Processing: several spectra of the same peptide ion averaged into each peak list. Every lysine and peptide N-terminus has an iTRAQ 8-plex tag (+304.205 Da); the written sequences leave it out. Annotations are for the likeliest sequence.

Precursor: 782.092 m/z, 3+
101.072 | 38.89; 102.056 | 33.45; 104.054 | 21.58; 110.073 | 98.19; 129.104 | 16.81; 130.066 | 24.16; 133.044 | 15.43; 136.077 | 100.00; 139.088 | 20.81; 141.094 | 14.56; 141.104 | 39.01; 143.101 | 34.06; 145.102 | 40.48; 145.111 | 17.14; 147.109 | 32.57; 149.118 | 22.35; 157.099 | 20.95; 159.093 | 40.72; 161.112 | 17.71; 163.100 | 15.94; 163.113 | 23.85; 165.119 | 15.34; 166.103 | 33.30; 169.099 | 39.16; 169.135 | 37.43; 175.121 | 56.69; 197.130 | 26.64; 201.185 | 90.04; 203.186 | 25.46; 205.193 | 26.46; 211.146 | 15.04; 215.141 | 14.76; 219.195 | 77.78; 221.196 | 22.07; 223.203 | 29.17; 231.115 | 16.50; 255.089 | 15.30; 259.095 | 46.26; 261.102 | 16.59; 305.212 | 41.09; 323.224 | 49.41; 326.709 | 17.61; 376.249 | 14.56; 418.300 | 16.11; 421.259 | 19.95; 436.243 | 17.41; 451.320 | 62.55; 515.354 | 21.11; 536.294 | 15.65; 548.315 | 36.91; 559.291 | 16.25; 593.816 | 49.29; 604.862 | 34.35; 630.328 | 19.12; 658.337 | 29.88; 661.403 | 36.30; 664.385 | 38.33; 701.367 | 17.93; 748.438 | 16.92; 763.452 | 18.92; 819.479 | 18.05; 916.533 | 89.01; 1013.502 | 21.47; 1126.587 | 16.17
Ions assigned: 102.056 E immonium; 110.073 H immonium; 175.121 y1; 305.212 whole tag; 326.709 b3++; 421.259 y3; 515.354 b2; 593.816 b8++; 658.337 b9++; 748.438 y6; 819.479 y7; 916.533 y8
Top candidate: PLHSAFNDEIPAIVDVFR (99%)
Elemental formula: C101[13C]7H166N27[15N]O30
Monoisotopic mass: 2343.2530 Da
Share of listed intensity explained: 24%
Cleavages seen: 9 of 17
Taxon: Escherichia coli
Residues whose order the peaks leave open: P1-L2, S4-D8, I13-D15, V16-F17

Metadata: Material from Escherichia coli was analysed. Peptides were fragmented with HCD.